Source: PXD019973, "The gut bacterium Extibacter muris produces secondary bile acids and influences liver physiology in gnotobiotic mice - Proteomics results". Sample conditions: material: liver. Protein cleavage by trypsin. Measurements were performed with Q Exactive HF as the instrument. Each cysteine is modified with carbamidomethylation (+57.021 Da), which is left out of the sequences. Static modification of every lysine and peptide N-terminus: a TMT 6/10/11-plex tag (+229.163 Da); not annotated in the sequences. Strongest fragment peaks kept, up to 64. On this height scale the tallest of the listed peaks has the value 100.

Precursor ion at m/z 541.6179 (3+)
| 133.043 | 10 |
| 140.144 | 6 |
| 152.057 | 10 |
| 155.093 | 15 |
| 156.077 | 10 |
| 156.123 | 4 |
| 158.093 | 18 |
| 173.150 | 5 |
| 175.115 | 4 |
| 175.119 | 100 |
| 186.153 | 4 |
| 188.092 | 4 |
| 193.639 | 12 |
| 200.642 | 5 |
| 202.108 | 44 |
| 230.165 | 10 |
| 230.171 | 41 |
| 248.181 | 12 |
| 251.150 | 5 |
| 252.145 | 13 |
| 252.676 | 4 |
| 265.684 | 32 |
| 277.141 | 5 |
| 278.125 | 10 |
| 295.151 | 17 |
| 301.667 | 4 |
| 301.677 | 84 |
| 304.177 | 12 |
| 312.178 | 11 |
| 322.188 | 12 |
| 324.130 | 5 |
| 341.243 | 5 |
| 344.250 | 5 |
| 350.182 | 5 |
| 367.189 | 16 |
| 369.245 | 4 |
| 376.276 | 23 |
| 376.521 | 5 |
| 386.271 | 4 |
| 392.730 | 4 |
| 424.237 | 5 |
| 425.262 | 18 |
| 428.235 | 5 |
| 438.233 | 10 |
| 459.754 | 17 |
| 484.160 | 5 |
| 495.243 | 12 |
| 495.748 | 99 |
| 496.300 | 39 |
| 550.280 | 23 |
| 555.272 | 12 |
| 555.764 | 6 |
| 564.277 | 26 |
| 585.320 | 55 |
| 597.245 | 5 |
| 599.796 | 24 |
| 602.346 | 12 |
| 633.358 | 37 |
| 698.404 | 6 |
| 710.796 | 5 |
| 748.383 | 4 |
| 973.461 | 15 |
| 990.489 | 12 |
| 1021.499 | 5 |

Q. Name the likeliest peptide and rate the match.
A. RTDLCDHALHR
Probability correct: 0.99

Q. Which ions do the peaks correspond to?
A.
* 133.04 = imm. C(cam)
* 158.09 = y1-NH3
* 175.12 = y1
* 193.64 = b1^2
* 230.17 = cleaved tag
* 251.15 = internal-LH
* 295.15 = y2-NH3
* 301.68 = b3^2
* 312.18 = y2
* 322.19 = internal-HAL
* 324.13 = internal-DHA
* 386.27 = b1
* 425.26 = y3
* 438.23 = b5^2
* 484.16 = internal-CDHA
* 495.75 = b6^2
* 496.30 = y4
* 555.27 = b7-H2O^2
* 555.76 = b7-NH3^2
* 564.28 = b7^2
* 585.32 = b3-NH3
* 599.80 = b8^2
* 602.35 = b3
* 633.36 = y5
* 698.40 = b4-NH3
* 748.38 = y6
* 973.46 = b6-NH3
* 990.49 = b6
* 1021.50 = y8

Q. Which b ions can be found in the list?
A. b1, b3, b5, b6, b7 and b8.

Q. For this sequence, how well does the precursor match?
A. Referenced to the computed m/z of 541.6176, the error is +0.5 ppm.

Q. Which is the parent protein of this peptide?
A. Protein canopy homolog 2 (Cnpy2, Q9QXT0), residues 167 to 177.

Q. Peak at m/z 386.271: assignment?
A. At m/z 386.271 the ion is b1, which denotes the first residue (R), charge 1+.